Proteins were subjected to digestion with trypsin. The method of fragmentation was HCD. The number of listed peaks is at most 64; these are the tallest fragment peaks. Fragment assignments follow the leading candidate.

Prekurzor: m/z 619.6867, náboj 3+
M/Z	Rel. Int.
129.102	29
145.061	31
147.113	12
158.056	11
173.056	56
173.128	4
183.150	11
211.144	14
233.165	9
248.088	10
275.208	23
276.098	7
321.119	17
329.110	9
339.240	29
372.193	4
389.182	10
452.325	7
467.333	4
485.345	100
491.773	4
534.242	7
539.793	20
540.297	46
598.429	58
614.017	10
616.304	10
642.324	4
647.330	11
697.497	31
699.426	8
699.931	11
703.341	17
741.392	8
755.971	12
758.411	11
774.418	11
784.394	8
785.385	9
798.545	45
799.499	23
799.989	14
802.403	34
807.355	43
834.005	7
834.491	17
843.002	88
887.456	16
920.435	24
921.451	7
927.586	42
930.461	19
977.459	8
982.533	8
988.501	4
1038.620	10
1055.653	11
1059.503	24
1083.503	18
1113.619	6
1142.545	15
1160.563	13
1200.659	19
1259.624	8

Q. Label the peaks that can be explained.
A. 129.102: y1-H2O, 145.061: a1, 147.113: y1, 173.056: b1, 183.150: int(LP-CO), 211.144: int(LP), 275.208: y2, 329.110: b3-H2O, 339.240: int(PIK), 452.325: int(LPIK), 467.333: y4-H2O, 485.345: y4, 598.429: y5, 614.017: p-NH3 3+, 616.304: b5, 697.497: y6, 699.426: y12 2+, 699.931: y12 2+ M+1, 703.341: b6, 755.971: y13 2+, 784.394: b7-H2O, 785.385: b7-NH3, 798.545: y7, 802.403: b7, 834.005: y15-H2O 2+, 834.491: y15-NH3 2+, 843.002: y15 2+, 927.586: y8, 930.461: b8, 1038.620: y9-NH3, 1055.653: y9, 1059.503: b9, 1142.545: b10-H2O, 1160.563: b10, 1259.624: b11

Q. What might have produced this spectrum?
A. (+43.01)-ESSIRSVQETVLPIKK (firm)

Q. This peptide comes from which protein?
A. Methyl-CpG-binding protein 2 (MECP2, P51608), residues 290 to 305.

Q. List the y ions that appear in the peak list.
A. y1, y2, y4, y5, y6, y7, y8, y9, y12, y13 and y15.

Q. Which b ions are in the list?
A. b1, b5, b6, b7, b8, b9, b10 and b11.

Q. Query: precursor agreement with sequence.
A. The m/z should be 619.6862 in theory, so the error is +0.8 ppm.